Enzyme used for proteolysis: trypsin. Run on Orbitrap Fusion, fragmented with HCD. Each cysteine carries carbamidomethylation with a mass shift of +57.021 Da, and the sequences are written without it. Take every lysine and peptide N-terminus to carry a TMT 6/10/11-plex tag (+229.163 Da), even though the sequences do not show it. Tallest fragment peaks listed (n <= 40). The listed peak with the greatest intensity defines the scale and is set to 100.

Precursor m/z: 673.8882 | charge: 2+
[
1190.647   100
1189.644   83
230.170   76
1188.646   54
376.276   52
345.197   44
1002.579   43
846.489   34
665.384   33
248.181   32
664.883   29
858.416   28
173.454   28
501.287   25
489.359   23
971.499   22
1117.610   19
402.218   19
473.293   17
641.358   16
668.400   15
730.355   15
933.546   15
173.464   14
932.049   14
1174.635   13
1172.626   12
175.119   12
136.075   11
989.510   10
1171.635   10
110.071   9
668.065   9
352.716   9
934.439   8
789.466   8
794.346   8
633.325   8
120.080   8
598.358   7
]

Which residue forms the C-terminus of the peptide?
The residue is lysine (K).

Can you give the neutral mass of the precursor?
1345.762 Da [(m/z − 1.00728) × 2].

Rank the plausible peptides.
DGVGDGQLK
Certainty: very high, 99%

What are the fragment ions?
376.276: y1, 489.359: y2, 789.466: y5, 846.489: y6, 1002.579: y8, 345.197: b1, 402.218: b2, 501.287: b3, 730.355: b6, 858.416: b7, 971.499: b8, 473.293: a3, 664.883: parent-H2O++, 230.170: cleaved tag, 665.384: parent-H2O++ M+1